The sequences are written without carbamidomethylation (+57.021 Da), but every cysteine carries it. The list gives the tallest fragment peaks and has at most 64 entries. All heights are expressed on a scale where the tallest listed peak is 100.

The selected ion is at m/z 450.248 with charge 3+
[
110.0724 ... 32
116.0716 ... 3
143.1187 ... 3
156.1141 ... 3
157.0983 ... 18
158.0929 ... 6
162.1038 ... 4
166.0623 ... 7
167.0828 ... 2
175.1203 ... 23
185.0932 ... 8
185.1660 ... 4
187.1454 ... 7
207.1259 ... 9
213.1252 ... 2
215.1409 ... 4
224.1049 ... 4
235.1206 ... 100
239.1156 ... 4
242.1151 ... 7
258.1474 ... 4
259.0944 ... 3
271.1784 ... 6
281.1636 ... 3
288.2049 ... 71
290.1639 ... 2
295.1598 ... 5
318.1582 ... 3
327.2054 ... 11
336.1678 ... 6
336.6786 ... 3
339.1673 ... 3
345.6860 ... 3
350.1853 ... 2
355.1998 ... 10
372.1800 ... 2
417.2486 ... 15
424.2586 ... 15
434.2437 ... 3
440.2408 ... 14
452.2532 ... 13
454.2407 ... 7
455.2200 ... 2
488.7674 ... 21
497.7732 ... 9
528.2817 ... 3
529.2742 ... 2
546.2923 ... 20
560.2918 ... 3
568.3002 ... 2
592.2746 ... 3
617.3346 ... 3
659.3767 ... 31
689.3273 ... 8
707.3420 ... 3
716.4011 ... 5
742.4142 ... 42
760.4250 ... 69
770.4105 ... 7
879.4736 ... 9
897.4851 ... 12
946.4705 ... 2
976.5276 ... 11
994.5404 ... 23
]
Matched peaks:
| m/z | ion |
|---|---|
| 175.1203 | y1 |
| 288.2049 | y2 |
| 417.2486 | y3 |
| 546.2923 | y4 |
| 659.3767 | y5 |
| 760.4250 | y6 |
| 897.4851 | y7 |
| 994.5404 | y8 |
| 497.7732 | y8^2+ |
| 185.0932 | b2 |
| 242.1151 | b3 |
| 355.1998 | b4 |
| 452.2532 | b5 |
| 295.1598 | b6^2+ |
| 345.6860 | b7^2+ |
| 158.0929 | y1-17 |
| 271.1784 | y2-17 |
| 528.2817 | y4-18 |
| 742.4142 | y6-18 |
| 879.4736 | y7-18 |
| 440.2408 | y7-18^2+ |
| 976.5276 | y8-18 |
| 488.7674 | y8-18^2+ |
| 617.3346 | y11-18^2+ |
| 167.0828 | b2-18 |
| 224.1049 | b3-18 |
| 434.2437 | b5-18 |
| 336.6786 | b7-18^2+ |
| 157.0983 | a2 |
| 327.2054 | a4 |
| 424.2586 | a5 |
| 187.1454 | int. TL-28 |
| 207.1259 | int. PH-28 |
| 215.1409 | int. TL |
| 235.1206 | int. PH |
| 239.1156 | int. HT |
| 258.1474 | int. SGL |
| 259.0944 | int. EE |
| 318.1582 | int. PHT-18 |
| 336.1678 | int. PHT |
| 372.1800 | int. LEE |
| 707.3420 | int. PHTLEE |
| 110.0724 | Imm-H |
Putative peptide: PSGLPHTLEELR
Certainty: confident, 99%
Mods: none
Molecular formula: C59H97N17O19
Protein match: Leucine-rich repeat transmembrane protein FLRT1 (FLRT1, Q9NZU1)
Protein positions: 193-204
Taxon: Homo sapiens
Precursor neutral mass: 1347.722 Da
Residues whose order the peaks leave open: P1-S2

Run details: The sample comes from Homo sapiens. Fragmentation method: HCD.